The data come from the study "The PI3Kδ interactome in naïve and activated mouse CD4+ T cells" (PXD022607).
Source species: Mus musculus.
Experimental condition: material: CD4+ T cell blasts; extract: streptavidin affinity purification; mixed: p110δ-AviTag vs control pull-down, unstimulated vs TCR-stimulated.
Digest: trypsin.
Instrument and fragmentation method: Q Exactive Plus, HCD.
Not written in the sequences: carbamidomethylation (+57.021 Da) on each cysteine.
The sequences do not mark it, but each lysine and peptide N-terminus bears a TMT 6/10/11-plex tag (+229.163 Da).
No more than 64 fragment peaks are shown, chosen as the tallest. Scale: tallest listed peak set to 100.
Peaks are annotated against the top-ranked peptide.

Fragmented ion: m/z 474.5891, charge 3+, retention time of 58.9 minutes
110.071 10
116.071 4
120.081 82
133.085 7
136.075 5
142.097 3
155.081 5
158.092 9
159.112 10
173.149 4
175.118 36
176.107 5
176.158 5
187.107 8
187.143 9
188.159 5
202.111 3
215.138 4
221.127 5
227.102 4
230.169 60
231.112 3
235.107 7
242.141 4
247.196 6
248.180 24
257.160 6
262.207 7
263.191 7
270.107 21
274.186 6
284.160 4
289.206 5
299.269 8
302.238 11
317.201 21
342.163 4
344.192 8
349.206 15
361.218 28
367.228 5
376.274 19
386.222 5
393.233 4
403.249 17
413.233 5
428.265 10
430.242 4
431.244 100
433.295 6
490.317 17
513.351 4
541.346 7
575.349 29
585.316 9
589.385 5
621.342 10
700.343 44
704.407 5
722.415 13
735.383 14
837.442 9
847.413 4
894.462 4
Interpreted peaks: 175.118 -> y(1)+ +R, 274.186 -> y(2)+ +V, 361.218 -> y(3)+ +S, 575.349 -> y(5)+ +TL, 722.415 -> y(6)+ +F, 837.442 -> y(7)+ +D, 894.462 -> y(8)+ +G, 317.201 -> b(1)+ +S, 431.244 -> b(2)+ +N, 585.316 -> b(4)+ +PG, 700.343 -> b(5)+ +D, 847.413 -> b(6)+ +F, 158.092 -> y(1)-NH3+, 257.160 -> y(2)-NH3+, 344.192 -> y(3)-NH3+, 704.407 -> y(6)-H2O+, 413.233 -> b(2)-H2O+, 289.206 -> a(1)+, 403.249 -> a(2)+, 155.081 -> int(PG), 159.112 -> int(SV-CO), 187.107 -> int(SV), 187.143 -> int(TL-CO), 215.138 -> int(TL), 270.107 -> int(PGD), 120.081 -> imm(F), 230.169 -> intact tag
Leading candidate: SNPGDFTLSVR, probability 0.99
Mods: only the fixed ones
Monoisotopic mass: 1420.7513 Da
Error: -4.1 ppm
Matched intensity: 67%
Bond coverage: 9 of 10
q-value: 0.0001
Species: Mus musculus
Precursor neutral mass: 1420.745 Da